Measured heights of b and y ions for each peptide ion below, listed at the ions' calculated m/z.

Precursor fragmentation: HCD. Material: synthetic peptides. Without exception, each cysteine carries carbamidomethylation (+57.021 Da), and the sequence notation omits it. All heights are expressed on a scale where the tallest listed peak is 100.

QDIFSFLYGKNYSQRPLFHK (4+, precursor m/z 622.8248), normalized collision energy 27
147.1128 23 y1
244.0928 15 b2
546.6231 22 y13^3
584.3177 19 y14^3
616.6407 12 b15^3
633.3406 30 y15^3
645.3411 9 y10^2
662.3513 96 y16^3
711.3740 100 y17^3
737.8993 26 y12^2
749.0687 21 y18^3
781.3954 13 b19^3
787.4111 27 y19^3
819.4310 36 y13^2
875.9730 17 y14^2
993.0233 14 y16^2

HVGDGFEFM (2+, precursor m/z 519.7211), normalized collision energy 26
150.0583 55 y1
237.1346 4 b2
297.1267 39 y2
307.1401 1 b6^2
409.1830 2 b4
466.2045 6 b5
613.2729 11 b6
742.3155 100 b7
889.3839 44 b8

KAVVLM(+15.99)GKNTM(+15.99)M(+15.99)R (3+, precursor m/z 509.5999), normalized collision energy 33
175.1190 15 y1
200.1394 31 b2
285.6223 1 y4^2
299.2078 30 b3
322.1544 6 y2
329.7014 5 b6^2
342.6438 3 y5^2
398.2762 23 b4
406.6913 7 y6^2
422.2597 4 b8^2
435.2020 16 y7^2
469.1898 11 y3
479.2811 12 b9^2
508.7197 37 y8^2
511.3603 23 b5
529.8050 2 b10^2
565.2618 74 y9^2
570.2374 22 y4
614.7960 72 y10^2
658.3956 7 b6
664.3302 94 y11^2
684.2803 51 y5
699.8488 100 y12^2
715.4171 7 b7
812.3753 5 y6
843.5121 3 b8
869.3968 24 y7
1016.4322 9 y8
1129.5162 4 y9

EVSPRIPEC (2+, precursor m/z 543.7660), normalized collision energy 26
179.0485 63 y1
229.1183 22 b2
316.1503 5 b3
386.1945 17 y6^2
405.1439 46 y3
429.7105 19 y7^2
518.2279 6 y4
569.3042 3 b5
674.3290 6 y5
682.3882 13 b6
771.3818 54 y6
858.4138 100 y7
908.4836 17 b8

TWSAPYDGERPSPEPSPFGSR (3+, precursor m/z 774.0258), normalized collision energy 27
175.1190 1 y1
262.1510 1 y2
282.1505 1 y5^2
288.1343 47 b2
374.1928 1 y7^2
375.1663 10 b3
446.2034 3 b4
487.2405 1 y9^2
563.2936 1 y5
579.2829 2 y11^2
657.3335 2 y12^2
721.8548 1 y13^2
747.3784 7 y7
750.3655 20 y14^2
807.8790 5 y15^2
889.4106 5 y16^2
937.9370 100 y17^2
973.4556 22 y18^2
973.4738 22 y9
1016.9716 89 y19^2
1110.0112 1 y20^2
1157.5586 1 y11

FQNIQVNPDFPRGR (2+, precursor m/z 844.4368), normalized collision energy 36
175.1190 10 y1
232.1404 5 y2
276.1343 36 b2
390.1772 31 b3
422.7249 2 y7^2
485.2943 6 y4
503.2613 10 b4
631.3198 2 b5
632.3627 49 y5
649.8518 2 y11^2
706.8733 5 y12^2
770.9026 2 y13^2
844.4312 100 b7
844.4424 100 y7
958.4854 5 y8
1057.5537 6 y9
1185.6123 5 y10